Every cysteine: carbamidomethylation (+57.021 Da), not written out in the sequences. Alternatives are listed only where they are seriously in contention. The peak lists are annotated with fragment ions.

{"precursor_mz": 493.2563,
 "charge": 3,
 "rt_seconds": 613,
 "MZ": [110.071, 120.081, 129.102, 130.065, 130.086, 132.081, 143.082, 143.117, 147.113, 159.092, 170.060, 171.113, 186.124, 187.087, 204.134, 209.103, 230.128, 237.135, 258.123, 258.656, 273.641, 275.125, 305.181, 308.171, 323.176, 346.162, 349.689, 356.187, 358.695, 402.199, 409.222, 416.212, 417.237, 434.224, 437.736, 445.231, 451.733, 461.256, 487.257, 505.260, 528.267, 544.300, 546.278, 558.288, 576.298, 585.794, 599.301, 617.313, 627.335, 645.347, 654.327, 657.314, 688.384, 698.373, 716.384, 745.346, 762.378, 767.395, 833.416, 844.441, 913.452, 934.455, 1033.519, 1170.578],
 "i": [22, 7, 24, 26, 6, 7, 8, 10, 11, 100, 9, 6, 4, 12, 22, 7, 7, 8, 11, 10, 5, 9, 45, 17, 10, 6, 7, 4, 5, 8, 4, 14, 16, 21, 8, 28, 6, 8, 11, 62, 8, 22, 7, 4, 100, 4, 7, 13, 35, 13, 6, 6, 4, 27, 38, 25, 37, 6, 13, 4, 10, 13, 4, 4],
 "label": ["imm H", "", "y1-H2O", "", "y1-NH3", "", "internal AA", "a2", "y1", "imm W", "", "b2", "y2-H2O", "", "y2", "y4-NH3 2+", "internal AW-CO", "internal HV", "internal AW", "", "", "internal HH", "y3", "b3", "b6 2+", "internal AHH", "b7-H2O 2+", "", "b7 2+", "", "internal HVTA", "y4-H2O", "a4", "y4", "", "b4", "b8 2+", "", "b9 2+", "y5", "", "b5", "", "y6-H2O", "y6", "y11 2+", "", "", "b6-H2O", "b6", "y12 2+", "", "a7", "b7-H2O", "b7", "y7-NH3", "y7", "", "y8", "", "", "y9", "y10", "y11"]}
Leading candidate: VAHHVTAWAAETGK - 99%
Precursor mass error: -0.2 ppm | Explained intensity: 84% | Bonds covered: 12 of 13 | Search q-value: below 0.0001 | Source protein: PH domain-containing protein (SMACR_00211, A0A8S9A1B3) | Protein positions: 127-140 | Species: Sordaria macrospora

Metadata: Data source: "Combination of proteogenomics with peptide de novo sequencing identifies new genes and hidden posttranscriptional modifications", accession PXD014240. Source species: Sordaria macrospora. Sample details: strain: R19027 (wild type); genotype: wild type; genome: PRJNA391581; material: mycelium; time: 7 days; medium: BMM liquid medium; method: trypsin digestion, pH 8. Proteolysis: trypsin.